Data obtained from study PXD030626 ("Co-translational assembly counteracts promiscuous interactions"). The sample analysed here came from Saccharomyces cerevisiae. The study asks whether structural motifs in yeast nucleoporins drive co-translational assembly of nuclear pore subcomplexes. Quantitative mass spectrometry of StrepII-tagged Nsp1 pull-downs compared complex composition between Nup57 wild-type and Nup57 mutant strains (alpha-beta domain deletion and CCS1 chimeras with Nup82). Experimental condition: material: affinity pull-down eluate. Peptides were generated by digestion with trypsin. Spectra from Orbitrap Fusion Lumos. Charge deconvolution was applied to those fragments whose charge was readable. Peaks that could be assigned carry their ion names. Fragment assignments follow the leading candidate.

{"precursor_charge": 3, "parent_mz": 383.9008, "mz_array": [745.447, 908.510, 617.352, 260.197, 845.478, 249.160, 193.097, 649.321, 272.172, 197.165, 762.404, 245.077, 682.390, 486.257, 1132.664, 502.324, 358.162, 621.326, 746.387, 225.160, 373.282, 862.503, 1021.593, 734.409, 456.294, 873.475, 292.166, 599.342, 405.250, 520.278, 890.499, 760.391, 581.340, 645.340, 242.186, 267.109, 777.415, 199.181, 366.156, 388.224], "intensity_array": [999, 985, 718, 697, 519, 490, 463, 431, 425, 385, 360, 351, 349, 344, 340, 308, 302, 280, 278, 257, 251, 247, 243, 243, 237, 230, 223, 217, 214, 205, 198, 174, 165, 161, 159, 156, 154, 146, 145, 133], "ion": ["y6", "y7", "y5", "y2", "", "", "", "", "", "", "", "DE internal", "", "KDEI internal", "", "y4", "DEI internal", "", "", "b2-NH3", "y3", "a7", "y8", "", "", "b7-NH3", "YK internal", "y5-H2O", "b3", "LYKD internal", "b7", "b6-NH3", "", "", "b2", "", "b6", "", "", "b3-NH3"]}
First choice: KLYKDEIIK
Certainty: 0.99
Formula: C54H92N12O15; Error: +0.1 ppm; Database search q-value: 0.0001; Protein match: Dihydrolipoyllysine-residue succinyltransferase component of 2-oxoglutarate dehydrogenase complex, mitochondrial (KGD2, P19262); Position in protein: 277-285; Organism: Saccharomyces cerevisiae; Precursor neutral mass: 1148.681 Da